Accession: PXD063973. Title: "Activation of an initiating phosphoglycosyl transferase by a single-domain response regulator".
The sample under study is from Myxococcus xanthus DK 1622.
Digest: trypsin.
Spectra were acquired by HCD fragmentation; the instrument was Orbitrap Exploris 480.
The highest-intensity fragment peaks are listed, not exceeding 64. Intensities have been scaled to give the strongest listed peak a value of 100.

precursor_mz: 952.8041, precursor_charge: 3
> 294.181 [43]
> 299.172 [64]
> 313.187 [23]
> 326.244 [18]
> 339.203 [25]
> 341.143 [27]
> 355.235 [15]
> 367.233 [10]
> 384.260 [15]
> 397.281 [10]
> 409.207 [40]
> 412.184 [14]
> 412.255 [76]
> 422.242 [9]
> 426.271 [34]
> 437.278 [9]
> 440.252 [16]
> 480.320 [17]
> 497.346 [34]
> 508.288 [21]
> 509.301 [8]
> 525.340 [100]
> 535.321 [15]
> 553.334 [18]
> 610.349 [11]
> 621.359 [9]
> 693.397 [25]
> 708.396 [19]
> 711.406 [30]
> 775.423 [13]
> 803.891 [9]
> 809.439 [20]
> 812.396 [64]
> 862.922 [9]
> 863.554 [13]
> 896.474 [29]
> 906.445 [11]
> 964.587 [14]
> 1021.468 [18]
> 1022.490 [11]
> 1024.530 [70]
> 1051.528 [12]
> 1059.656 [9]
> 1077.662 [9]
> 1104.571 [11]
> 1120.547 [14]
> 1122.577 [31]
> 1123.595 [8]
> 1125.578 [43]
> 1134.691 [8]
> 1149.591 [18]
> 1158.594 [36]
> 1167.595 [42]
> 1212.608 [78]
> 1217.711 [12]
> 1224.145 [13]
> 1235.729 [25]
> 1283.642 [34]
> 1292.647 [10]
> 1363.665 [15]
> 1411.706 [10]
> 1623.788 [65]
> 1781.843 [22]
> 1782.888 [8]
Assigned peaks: 775.423 y7 | 906.445 y8 | 1021.468 y9 | 1120.547 y10 | 1022.490 y18(2+) | 355.235 b3 | 426.271 b4 | 1363.665 y25-NH3(2+)
Sequence: LIQAQSTAAM[+15.9949]LTTFNEVDMGEVMALR (90%)
Precursor mass error: +1.3 ppm; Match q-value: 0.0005; From protein: Dihydrolipoyllysine-residue succinyltransferase component of 2-oxoglutarate dehydrogenase complex (sucB, Q1CZK2); Position in protein: 185-210; Measured neutral mass: 2855.390 Da
Probably mixed in: VAQLLPLQTLGTPDQASTAGSTSLVDFK/3 at m/z 953.51, with 294.181 y2 | 299.172 b3 | 409.207 y3 | 412.255 b4 | 525.340 b5 | 621.359 y5 | 708.396 y6 | 809.439 y7 | 896.474 y8 | 964.587 b9 | 1024.530 y10 | 1077.662 b10 | 1125.578 y11 | 1134.691 b11 | 1212.608 y12 | 1235.729 b12 | 1283.642 y13 | 1411.706 y14 | 1623.788 y16 | 1781.843 y18